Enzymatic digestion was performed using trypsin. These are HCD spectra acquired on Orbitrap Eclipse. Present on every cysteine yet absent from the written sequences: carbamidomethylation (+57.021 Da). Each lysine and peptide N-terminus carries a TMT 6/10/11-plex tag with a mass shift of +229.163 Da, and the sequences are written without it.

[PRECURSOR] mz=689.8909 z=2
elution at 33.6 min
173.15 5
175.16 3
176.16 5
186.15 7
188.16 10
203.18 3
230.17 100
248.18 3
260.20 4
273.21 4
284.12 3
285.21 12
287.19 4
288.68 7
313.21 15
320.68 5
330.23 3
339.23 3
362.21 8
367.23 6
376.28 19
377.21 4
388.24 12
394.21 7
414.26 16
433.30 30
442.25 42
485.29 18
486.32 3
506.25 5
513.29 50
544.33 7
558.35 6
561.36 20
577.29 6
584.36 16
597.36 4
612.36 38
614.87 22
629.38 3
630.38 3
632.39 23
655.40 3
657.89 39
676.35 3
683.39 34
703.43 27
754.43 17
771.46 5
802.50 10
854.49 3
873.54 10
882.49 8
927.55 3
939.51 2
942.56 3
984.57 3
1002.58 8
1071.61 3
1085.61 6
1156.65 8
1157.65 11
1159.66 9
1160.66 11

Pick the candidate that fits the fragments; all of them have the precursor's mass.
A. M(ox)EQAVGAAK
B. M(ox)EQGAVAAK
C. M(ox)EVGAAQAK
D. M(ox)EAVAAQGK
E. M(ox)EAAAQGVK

D fits best. b and y ions with a match: 5 for A, 5 for B, 5 for C, 12 for D and 7 for E.

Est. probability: 99%
Fragment assignments: y1 (376.28), y2 (433.30), y3 (561.36), y4 (632.39), y5 (703.43), y6 (802.50), y7 (873.54), y8 (1002.58), b1 (377.21), b2 (506.25), b3 (577.29), b4 (676.35), y3-NH3 (544.33), y8-H2O (984.57), b2-CH4SO (442.25), b3-CH4SO (513.29), b4-CH4SO (612.36), b5-CH4SO (683.39), b6-CH4SO (754.43), b7-CH4SO (882.49), b8-CH4SO (939.51), precursor-CH4SO^2+ (657.89), whole tag (230.17)